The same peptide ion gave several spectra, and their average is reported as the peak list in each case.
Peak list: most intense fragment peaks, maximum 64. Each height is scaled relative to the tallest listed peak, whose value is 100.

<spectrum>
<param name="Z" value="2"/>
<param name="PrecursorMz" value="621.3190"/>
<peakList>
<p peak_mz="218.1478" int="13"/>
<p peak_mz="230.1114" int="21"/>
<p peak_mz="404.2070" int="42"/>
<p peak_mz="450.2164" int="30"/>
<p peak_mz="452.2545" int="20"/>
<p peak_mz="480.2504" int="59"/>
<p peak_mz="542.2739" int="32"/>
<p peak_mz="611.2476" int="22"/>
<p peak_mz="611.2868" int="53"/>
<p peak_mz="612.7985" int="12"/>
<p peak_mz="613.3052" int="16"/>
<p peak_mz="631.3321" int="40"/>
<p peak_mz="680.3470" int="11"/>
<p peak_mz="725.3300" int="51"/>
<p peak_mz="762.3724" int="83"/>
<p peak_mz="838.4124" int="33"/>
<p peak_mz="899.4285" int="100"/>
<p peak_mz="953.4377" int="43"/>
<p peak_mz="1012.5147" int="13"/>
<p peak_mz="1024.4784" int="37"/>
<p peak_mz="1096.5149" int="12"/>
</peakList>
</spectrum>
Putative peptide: SAALHMNIN(deam)AAK
Probability correct: 99%
Also possible: none
Modified residues: deamidation on N9; Elemental formula: C52H88N16O17S; Calculated mass: 1240.6234 Da; Share of listed intensity explained: 94%; Backbone bonds with an ion: 9 of 11; Residues the ladder does not order: S1-A2, A11-K12
Fragment assignments:
218.1478,y2
230.1114,b3
404.2070,y4
450.2164,y8(2+)
452.2545,a5
480.2504,b5
542.2739,y10(2+)
611.2868,b6
612.7985,precursor-17(2+)
613.3052,precursor-17(2+) M+1
631.3321,y6
725.3300,b7
762.3724,y7
838.4124,b8
899.4285,y8
953.4377,b9
1012.5147,y9
1024.4784,b10

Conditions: The analysed material came from Zea mays. Fragment ions were generated by CID.